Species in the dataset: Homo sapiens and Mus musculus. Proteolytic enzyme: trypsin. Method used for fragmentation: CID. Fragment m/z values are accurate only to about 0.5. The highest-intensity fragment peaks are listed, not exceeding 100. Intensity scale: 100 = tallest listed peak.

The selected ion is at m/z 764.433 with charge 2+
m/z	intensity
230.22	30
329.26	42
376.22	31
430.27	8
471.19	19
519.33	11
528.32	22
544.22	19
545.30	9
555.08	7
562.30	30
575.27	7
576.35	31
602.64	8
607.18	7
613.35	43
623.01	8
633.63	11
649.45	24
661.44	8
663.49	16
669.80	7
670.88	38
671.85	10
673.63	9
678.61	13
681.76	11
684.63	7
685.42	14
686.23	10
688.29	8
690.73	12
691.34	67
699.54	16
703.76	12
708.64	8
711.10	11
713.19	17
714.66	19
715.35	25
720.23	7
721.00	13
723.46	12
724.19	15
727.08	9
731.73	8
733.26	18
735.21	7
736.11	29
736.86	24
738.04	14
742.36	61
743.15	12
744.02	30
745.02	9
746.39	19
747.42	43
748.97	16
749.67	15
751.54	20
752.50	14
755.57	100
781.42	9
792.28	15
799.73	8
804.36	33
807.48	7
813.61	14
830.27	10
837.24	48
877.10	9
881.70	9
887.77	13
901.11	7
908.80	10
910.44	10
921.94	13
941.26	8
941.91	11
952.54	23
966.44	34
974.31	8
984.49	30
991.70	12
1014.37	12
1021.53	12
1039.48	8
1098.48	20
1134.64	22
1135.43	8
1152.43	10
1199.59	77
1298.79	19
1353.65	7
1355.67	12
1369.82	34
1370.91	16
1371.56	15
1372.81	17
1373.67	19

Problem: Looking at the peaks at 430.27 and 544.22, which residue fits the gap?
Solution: A gap of 113.95 fits asparagine (N), residue mass 114.04.

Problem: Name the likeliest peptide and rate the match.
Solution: (+229.16)-VTNFTSSWK(+229.16), 99%

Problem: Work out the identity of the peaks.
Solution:
- 329.26: b1
- 376.22: y1
- 430.27: b2
- 544.22: b3
- 562.30: y2
- 649.45: y3
- 691.34: b4
- 755.57: prec-H2O^2+
- 837.24: y5
- 966.44: b7
- 984.49: y6
- 1098.48: y7
- 1199.59: y8

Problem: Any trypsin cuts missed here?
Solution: Missed cleavages: none.